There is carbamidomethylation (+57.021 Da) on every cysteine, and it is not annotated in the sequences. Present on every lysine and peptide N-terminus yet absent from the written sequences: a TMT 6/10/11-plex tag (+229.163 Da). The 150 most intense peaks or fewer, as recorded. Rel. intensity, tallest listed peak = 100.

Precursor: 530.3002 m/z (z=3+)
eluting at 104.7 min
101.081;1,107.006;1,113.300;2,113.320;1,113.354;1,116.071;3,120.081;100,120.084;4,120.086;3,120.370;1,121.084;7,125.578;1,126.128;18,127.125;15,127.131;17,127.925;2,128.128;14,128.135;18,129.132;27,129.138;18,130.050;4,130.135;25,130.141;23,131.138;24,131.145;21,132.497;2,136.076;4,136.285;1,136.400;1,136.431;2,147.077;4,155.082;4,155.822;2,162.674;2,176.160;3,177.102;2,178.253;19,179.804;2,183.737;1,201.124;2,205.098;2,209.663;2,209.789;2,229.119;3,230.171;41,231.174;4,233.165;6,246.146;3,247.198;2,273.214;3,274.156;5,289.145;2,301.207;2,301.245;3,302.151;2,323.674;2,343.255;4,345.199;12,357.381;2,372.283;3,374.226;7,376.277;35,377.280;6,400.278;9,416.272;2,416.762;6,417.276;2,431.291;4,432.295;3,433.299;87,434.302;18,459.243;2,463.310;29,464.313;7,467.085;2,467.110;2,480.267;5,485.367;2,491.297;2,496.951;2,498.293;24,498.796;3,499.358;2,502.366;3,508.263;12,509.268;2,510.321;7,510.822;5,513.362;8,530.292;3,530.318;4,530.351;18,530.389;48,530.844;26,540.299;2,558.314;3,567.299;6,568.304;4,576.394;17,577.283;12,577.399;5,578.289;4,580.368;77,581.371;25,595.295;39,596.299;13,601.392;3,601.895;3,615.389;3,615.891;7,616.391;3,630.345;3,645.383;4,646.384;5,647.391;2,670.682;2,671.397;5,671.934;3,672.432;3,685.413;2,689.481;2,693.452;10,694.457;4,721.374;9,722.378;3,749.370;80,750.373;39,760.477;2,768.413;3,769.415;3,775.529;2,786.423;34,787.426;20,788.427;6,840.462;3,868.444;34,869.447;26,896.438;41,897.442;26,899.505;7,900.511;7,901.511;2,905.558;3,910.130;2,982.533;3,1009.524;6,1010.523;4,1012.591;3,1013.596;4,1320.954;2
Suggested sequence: DYSPGFLFGK 99%
Chemical formula: C71[13C]8H115N13[15N]2O19; Precursor error: +5.3 ppm; Matched intensity: 66%; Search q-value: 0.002; Protein: Peptidase U32 (Dhaf_3558, B8FQB5); Position in protein: 304-313; Species: Desulfitobacterium hafniense; Residues the ladder does not order: P4-G5
Fragment matches: 120.081 [imm(F)]; 126.128 [reporter]; 127.125 [reporter]; 127.131 [reporter]; 128.128 [reporter]; 128.135 [reporter]; 129.132 [reporter]; 129.138 [reporter]; 130.135 [reporter]; 130.141 [reporter]; 131.138 [reporter]; 131.145 [reporter]; 136.076 [imm(Y)]; 155.082 [PG internal]; 177.102 [GF-CO internal]; 205.098 [GF internal]; 230.171 [tag ion]; 231.174 [tag ion M+1]; 302.151 [PGF internal]; 345.199 [b1]; 376.277 [y1]; 377.280 [y1 M+1]; 416.272 [y2-NH3]; 433.299 [y2]; 434.302 [y2 M+1]; 480.267 [a2]; 508.263 [b2]; 509.268 [b2 M+1]; 567.299 [a3]; 568.304 [a3 M+1]; 577.283 [b3-H2O]; 578.289 [b3-H2O M+1]; 580.368 [y3]; 581.371 [y3 M+1]; 595.295 [b3]; 596.299 [b3 M+1]; 693.452 [y4]; 694.457 [y4 M+1]; 721.374 [a5]; 722.378 [a5 M+1]; 749.370 [b5]; 750.373 [b5 M+1]; 868.444 [a6]; 869.447 [a6 M+1]; 896.438 [b6]; 897.442 [b6 M+1]; 1009.524 [b7]; 1010.523 [b7 M+1]

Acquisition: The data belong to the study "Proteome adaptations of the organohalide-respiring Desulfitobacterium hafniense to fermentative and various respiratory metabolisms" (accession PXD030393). Sample origin: Desulfitobacterium hafniense DCB-2. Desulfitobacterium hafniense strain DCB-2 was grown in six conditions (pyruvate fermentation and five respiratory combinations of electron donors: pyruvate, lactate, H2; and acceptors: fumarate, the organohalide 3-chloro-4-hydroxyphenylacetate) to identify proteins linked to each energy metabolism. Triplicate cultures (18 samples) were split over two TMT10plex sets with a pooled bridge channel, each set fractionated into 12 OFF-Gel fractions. Sample conditions: strain: DCB-2; material: cells; extract: OFF-Gel peptide fraction; fraction: 06. The peptides come from proteins digested with trypsin. Which instrument and fragmentation? Orbitrap Fusion Lumos and HCD.